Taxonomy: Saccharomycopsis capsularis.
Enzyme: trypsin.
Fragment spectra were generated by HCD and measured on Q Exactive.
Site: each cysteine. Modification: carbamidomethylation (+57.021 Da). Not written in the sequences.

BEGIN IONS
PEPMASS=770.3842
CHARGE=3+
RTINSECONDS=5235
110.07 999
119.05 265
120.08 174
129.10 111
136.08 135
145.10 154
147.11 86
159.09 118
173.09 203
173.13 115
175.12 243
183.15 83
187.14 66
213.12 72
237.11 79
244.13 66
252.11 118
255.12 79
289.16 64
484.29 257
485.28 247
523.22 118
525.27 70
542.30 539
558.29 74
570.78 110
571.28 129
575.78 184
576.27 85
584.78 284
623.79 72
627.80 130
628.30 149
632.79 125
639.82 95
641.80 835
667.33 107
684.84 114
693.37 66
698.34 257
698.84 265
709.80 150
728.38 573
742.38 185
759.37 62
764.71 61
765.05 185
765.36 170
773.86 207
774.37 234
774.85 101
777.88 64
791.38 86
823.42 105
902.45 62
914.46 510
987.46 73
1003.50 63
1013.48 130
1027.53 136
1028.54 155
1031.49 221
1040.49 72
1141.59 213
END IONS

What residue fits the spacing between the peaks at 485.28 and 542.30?
Gap of 57.02 observed, consistent with residue mass 57.02 for glycine (G).

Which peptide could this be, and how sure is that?
RIVDEETSTHNIWWGPVNR, 0.99

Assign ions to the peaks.
110.07 [Imm-H] | 641.80 [b11(2+)] | 728.38 [y6] | 542.30 [y5] | 914.46 [y7] | 584.78 [b10(2+)] | 698.84 [b12(2+) M+1] | 698.34 [b12(2+)] | 484.29 [b4] | 485.28 [y4] | 175.12 [y1] | 1031.49 [b9] | 1141.59 [y9] | 742.38 [b6] | 575.78 [b10-H2O(2+)] | 1028.54 [y8 M+1] | 1027.53 [y8] | 1013.48 [b9-H2O] | 632.79 [b11-H2O(2+)] | 252.11 [internal-HN] | 159.09 [Imm-W] | 639.82 [y10(2+)] | 791.38 [b13(2+)] | 576.27 [b10-NH3(2+)] | 525.27 [y5-NH3] | 289.16 [y2] | 1003.50 [a9] | 764.71 [precursor-NH3(3+)]

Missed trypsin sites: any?
1, on the C-terminal side of R1.

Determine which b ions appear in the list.
b4, b6, b9, b10, b11, b12 and b13.

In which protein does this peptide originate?
Phosphoenolpyruvate carboxykinase (ATP) (DASC09_025290, A0AAV5QL92, Saccharomycopsis crataegensis), residues 63 to 81.

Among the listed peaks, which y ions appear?
y1, y2, y4, y5, y6, y7, y8, y9 and y10.